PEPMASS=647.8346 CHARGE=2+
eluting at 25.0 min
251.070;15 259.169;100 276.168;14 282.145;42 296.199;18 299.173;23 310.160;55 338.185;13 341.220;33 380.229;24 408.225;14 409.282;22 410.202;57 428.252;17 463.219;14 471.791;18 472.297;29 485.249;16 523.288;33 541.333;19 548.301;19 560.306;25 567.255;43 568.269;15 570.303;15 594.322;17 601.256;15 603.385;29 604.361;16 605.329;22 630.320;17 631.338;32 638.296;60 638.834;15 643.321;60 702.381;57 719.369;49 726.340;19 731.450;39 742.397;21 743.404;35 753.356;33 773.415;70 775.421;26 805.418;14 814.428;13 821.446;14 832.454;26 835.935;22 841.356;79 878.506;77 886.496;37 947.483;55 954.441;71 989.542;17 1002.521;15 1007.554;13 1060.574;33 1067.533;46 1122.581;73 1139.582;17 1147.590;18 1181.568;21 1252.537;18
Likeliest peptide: FSLDLNTTEVR
Probability correct: 0.90
Modified residues: none
Chemical formula: C56H91N15O20
Monoisotopic mass: 1293.6565 Da
Bond coverage: 6 of 10
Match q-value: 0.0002
Measured neutral mass: 1293.655 Da
Stretches of unproven order: T7-R11
Peak annotations: y8 = 947.483, y6 = 719.369, y9 = 1060.574, y7 = 832.454, y5 = 605.329, y10 = 1147.590, precursor-H2O++ = 638.834, b4 = 463.219

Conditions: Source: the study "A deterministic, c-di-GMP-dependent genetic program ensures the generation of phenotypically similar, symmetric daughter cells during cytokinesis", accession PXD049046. Source organism: Myxococcus xanthus. Sample conditions: material: cells; treatment: biotin 100 µM and cephalexin 35 µg/ml; time: 4 h; medium: 1% CTT liquid medium; extract: streptavidin enrichment of biotinylated proteins, on-bead tryptic digest. Cleaved with trypsin. Acquired on Orbitrap Exploris 480 with HCD.